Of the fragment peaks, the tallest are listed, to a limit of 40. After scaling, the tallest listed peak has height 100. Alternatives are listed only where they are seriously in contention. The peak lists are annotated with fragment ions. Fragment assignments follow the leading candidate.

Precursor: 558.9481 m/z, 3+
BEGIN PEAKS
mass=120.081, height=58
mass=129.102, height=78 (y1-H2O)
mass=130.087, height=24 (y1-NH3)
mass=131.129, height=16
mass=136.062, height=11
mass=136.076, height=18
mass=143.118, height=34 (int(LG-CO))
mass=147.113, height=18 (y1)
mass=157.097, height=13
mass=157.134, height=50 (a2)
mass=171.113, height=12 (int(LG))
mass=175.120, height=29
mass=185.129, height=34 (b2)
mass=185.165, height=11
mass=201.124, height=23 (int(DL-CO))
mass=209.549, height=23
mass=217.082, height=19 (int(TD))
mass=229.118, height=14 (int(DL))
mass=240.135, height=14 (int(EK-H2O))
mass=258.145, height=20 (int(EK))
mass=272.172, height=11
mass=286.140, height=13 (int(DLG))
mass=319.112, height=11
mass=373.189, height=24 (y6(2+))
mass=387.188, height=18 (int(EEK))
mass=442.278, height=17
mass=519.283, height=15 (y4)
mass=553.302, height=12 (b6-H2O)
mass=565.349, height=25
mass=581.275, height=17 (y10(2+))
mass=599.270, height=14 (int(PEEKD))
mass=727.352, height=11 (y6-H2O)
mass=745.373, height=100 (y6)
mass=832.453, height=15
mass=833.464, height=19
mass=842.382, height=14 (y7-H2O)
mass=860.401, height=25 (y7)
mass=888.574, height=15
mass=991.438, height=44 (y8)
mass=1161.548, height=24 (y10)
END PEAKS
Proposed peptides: {"LATDLGIMDPEEKDK": 0.99}
PTMs: none
Molecular formula: C71H119N17O27S
Precursor error: +2.5 ppm
Share of listed intensity explained: 70%
Protein match: Putative peroxiredoxin 6 (TGGT1_309210, S7W128)
Residues: 286-300
Taxon: Toxoplasma gondii
Order not fixed by the main ion series: L1-A2, T3-L5, G6-I7, P10-E11, E12-D14

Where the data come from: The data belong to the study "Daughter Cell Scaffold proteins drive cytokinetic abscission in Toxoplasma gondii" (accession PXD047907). The sample was obtained from Toxoplasma gondii GT1. The sample: material: tachyzoites. The proteins had been digested by trypsin. Recorded on Q Exactive.